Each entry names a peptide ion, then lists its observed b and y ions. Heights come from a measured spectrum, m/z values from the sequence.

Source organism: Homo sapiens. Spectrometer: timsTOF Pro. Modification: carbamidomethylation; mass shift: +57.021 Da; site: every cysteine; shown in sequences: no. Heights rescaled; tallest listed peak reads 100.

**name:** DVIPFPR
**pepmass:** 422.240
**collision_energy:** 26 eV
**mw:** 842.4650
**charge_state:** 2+
peak_mz,norm. int.,Annotation
272.17,23,y2
328.19,22,b3
419.24,26,y3
516.29,100,y4
629.38,39,y5
728.45,10,y6
END

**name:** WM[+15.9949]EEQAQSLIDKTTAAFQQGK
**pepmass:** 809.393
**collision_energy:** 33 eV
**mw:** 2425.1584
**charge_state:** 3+
peak_mz,norm. int.,Annotation
332.19,54,y3
334.12,54,b2
460.25,48,y4
463.16,36,b3
540.30,28,y10^2
592.21,58,b4
607.32,100,y5
654.35,46,y12^2
678.36,81,y6
710.89,38,y13^2
720.27,60,b5
749.39,36,y7
754.41,26,y14^2
791.30,33,b6
818.44,46,y15^2
850.44,38,y8
853.96,46,y16^2
910.43,11,b16^2
917.99,73,y17^2
919.36,23,b7
951.49,46,y9
982.51,54,y18^2
983.96,44,b17^2
1047.03,63,y19^2
1047.99,33,b18^2
1112.02,35,b19^2
1120.55,38,y20^2
1194.61,5,y11
1307.70,26,y12
END

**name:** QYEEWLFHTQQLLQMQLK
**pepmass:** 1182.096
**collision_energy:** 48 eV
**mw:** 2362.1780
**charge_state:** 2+
peak_mz,norm. int.,Annotation
388.26,64,y3
421.17,94,b3
519.30,66,y4
550.21,47,b4
647.35,78,y5
736.29,60,b5
760.44,86,y6
849.38,100,b6
996.45,73,b7
1230.69,55,y10
1627.90,61,y13
END

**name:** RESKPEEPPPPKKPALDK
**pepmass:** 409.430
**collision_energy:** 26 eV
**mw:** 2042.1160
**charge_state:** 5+
peak_mz,norm. int.,Annotation
373.18,77,b3
375.22,47,y3
446.26,59,y4
448.78,100,y8^2
477.24,89,b8^2
497.31,38,y9^2
501.28,61,b4
525.76,84,b9^2
543.31,68,y5
671.41,51,y6
END

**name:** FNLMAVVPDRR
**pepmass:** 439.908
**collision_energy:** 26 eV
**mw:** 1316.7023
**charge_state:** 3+
peak_mz,norm. int.,Annotation
262.12,54,b2
406.74,100,y7^2
446.25,53,y3
472.26,60,y8^2
543.30,40,y4
812.47,26,y7
END

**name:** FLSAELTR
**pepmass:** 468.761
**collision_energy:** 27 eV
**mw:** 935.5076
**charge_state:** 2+
peak_mz,norm. int.,Annotation
261.16,48,b2
276.17,79,y2
348.19,100,b3
389.25,88,y3
518.29,48,y4
589.33,63,y5
676.36,38,y6
789.45,72,y7
END

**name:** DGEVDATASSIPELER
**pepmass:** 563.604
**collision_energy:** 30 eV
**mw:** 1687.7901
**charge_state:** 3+
peak_mz,norm. int.,Annotation
302.10,39,b3
322.17,30,y5^2
401.17,13,b4
417.25,30,y3
516.19,11,b5
546.29,5,y4
587.23,17,b6
643.34,100,y5
688.28,23,b7
756.43,20,y6
759.32,16,b8
843.46,18,y7
846.35,18,b9
930.49,34,y8
1001.53,12,y9
1102.57,25,y10
1173.61,16,y11
END

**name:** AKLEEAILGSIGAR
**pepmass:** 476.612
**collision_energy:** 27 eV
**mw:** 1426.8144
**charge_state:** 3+
peak_mz,norm. int.,Annotation
303.18,28,y3
313.22,29,b3
416.26,27,y4
442.27,26,b4
503.29,44,y5
560.32,100,y6
571.31,32,b5
642.35,60,b6
673.40,52,y7
755.43,80,b7
786.48,33,y8
925.54,30,b9
END

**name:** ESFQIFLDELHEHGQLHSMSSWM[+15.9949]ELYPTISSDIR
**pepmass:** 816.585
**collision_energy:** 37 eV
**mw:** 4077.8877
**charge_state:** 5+
peak_mz,norm. int.,Annotation
288.20,25,y2
396.22,54,y7^2
403.23,32,y3
444.74,100,y8^2
490.26,13,y4
492.21,45,b4
526.27,34,y9^2
577.29,60,y5
582.82,33,y10^2
605.29,37,b5
690.38,31,y6
752.36,35,b6
791.43,33,y7
865.45,14,b7
888.48,57,y8
980.47,18,b8
1051.54,22,y9
1458.14,5,b24^2
1626.78,3,y13
END

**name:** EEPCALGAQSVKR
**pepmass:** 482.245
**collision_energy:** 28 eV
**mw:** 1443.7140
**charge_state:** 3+
peak_mz,norm. int.,Annotation
259.09,54,b2
303.21,45,y2
309.19,56,y5^2
344.71,70,y6^2
373.22,52,y7^2
402.28,88,y3
429.76,63,y8^2
465.28,66,y9^2
489.31,44,y4
545.30,67,y10^2
593.82,50,y11^2
617.37,100,y5
688.41,55,y6
745.43,63,y7
858.52,59,y8
929.55,31,y9
1089.58,25,y10
END

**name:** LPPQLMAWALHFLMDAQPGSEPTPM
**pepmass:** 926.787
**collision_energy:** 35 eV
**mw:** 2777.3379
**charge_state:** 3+
peak_mz,norm. int.,Annotation
247.11,22,y2
436.26,29,b4
445.21,37,y4
549.34,37,b5
680.38,41,b6
718.31,68,y7
815.36,58,y8
825.44,43,b14^2
829.37,100,y15^2
918.47,53,b16^2
921.43,46,y17^2
937.50,44,b8
943.42,19,y9
982.50,31,b17^2
1008.53,60,b9
END